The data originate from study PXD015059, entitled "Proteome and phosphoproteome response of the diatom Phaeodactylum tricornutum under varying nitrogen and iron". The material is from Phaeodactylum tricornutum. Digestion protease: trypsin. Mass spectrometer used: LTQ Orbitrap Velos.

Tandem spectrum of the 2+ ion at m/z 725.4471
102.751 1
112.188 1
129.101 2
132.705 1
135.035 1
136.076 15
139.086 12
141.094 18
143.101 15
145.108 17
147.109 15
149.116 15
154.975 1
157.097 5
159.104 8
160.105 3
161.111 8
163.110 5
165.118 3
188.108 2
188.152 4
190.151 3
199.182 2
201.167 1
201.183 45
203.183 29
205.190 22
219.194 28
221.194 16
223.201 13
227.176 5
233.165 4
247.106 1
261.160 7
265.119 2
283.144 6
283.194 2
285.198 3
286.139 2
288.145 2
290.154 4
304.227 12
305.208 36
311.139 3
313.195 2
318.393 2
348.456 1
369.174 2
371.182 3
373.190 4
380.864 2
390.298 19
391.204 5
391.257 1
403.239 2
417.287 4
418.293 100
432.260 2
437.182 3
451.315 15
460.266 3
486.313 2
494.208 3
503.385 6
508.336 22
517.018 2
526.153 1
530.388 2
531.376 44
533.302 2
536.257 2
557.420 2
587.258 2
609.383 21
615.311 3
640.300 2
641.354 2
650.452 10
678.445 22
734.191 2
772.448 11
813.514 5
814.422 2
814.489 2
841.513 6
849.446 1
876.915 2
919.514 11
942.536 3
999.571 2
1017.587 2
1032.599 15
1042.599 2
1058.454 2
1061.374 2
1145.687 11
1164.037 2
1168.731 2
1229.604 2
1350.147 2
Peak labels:
136.076: imm(Y)
305.208: whole tag
390.298: a1
418.293: b1
451.315: y1
460.266: y5^2+
503.385: a2
508.336: y2
531.376: b2
609.383: y3
650.452: a3
678.445: b3
772.448: y4
813.514: a4
841.513: b4
919.514: y5
999.571: b6
1032.599: y6
Possible peptides:
1. [+304.2054]-ILFYTGK[+304.2054] (99%)
PTMs: an iTRAQ 8-plex tag on the N-terminus and an iTRAQ 8-plex tag on K7
Formula: C56[13C]14H112N14[15N]2O16
Calculated monoisotopic mass: 1448.8853 Da
Intensity explained: 45%
Backbone bonds with an ion: 6 of 6
Protein match: Tr-type G domain-containing protein (PTTT1_LOCUS51965, A0A8J9X7A6)
Location: 50-56
Precursor neutral mass: 1448.880 Da
Order taken from the database: none